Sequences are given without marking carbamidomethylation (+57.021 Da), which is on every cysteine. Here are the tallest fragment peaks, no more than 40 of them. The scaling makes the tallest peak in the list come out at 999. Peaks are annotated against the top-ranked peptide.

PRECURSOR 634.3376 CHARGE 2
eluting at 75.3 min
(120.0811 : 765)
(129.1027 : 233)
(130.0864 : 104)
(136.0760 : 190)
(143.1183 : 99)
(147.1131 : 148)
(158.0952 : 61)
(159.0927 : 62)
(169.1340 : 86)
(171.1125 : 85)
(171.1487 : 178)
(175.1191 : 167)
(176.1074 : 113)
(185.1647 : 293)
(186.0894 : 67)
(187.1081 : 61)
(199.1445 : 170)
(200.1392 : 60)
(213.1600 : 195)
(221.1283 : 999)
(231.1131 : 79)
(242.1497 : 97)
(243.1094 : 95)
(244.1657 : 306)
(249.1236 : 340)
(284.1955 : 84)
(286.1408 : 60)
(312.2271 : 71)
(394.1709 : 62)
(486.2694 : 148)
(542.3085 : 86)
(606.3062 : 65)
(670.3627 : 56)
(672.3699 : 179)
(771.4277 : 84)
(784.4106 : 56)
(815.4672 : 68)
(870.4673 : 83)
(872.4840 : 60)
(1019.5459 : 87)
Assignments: 147.11 [y1+], 244.17 [y2+], 486.27 [y5+], 672.37 [y7+], 771.43 [y8+], 872.48 [y9+], 1019.55 [y10+], 249.12 [b2+], 129.10 [y1-H2O+], 130.09 [y1-NH3+], 231.11 [b2-H2O+], 221.13 [a2+], 186.09 [GQ internal], 187.11 [VS internal], 243.11 [GGQ internal], 120.08 [Imm-F]
Match: TFFTVSVGGQPK, 0.99
Mods: none
Molecular formula: C59H90N14O17
Bond coverage: 7 of 11
Organism: Proteus mirabilis
Precursor neutral mass: 1266.661 Da

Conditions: The study's record names Candida albicans and Proteus mirabilis HI4320. The sample: strain: HI4320; medium: KBM cell culture medium; treatment: none (unconditioned medium); time: 5 h. enzyme=trypsin. Which instrument? Q Exactive HF.